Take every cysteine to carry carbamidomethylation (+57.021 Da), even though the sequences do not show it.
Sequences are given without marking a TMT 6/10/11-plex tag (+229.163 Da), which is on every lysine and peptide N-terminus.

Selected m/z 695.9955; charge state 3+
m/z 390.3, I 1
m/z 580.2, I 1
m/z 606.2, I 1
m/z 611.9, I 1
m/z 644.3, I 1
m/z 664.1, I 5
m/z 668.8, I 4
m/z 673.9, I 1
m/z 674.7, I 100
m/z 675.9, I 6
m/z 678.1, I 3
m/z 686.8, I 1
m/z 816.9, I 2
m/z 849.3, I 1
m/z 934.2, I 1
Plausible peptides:
1. SYQM(ox)PVRDEESESQR, strong, 90%
Modified residues: oxidation on M4 | Molecular formula: C82[13C]4H137N24[15N]O33S | Theoretical neutral mass: 2084.9636 Da | Precursor error: +0.5 ppm | Protein: Protein phosphatase 1 regulatory subunit 12C (PPP1R12C, Q9BZL4) | Residues: 532-546 | Taxon: Homo sapiens | Neutral mass: 2084.965 Da
Ion assignments: nothing assigned

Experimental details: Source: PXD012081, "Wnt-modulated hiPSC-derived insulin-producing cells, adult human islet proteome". The sample derives from Homo sapiens. The sample: run type: fraction series; material: hiPSC-derived pancreatic endocrine cells and adult pancreatic islets (mixed in TMT pool); extract: basic pH reversed-phase peptide fraction. The digesting enzyme was trypsin. Instrument and fragmentation method: Orbitrap Fusion, CID. MS2 resolution: low (0.5 m/z tolerance).